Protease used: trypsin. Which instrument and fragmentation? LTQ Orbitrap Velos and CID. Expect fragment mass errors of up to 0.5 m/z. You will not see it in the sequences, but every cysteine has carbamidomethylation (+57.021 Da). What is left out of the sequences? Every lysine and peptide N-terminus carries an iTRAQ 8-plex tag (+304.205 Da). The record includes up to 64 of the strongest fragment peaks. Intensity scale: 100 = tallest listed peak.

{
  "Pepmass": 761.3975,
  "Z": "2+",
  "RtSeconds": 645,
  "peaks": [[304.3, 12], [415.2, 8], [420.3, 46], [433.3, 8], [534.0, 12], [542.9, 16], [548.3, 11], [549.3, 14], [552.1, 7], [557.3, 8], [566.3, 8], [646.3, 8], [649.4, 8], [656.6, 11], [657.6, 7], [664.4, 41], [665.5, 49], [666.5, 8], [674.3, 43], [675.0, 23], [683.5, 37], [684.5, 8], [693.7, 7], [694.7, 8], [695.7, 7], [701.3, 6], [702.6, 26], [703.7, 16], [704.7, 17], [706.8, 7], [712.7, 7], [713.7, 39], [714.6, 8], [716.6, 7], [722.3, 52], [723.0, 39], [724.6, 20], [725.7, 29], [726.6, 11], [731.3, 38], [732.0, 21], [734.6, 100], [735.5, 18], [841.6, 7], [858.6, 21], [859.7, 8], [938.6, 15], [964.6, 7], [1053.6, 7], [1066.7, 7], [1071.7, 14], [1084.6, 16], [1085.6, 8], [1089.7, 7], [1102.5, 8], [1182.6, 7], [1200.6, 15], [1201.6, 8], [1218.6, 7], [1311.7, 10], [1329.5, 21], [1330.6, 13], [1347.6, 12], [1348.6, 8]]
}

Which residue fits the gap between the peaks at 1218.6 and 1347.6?
For a gap of 129.0, the match is glutamate (E), with residue mass 129.0.

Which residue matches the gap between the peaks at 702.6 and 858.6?
Measured gap 156.0 versus residue mass 156.1: a match to arginine (R).

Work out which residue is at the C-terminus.
Arginine (R)

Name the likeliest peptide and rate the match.
DEDRLREER [0.99]

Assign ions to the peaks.
- b1, 420.3
- b8 2+, 674.3
- b3, 664.4
- y5, 702.6
- y6, 858.6
- y8-H2O, 1084.6
- b7-H2O, 1200.6
- b6-H2O, 1071.7
- b2, 549.3
- b8, 1347.6
- y2, 304.3
- b3-H2O, 646.3
- y3, 433.3
- y3-H2O, 415.2
- b8 iso1, 1348.6
- y6 iso1, 859.7
- y8, 1102.5
- b7, 1218.6
- y8 2+, 552.1
- y6-NH3, 841.6
- b6, 1089.7

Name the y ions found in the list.
y2, y3, y5, y6 and y8.

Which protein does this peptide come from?
Epsin-1 (Epn1, O88339, Rattus norvegicus), residues 136 to 144.

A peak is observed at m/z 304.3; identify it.
The peak at m/z 304.3 comes from y2, that is, the last 2 residues (ER), charge 1+.

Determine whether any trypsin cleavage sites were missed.
Missed sites: 2, after R4 and R6.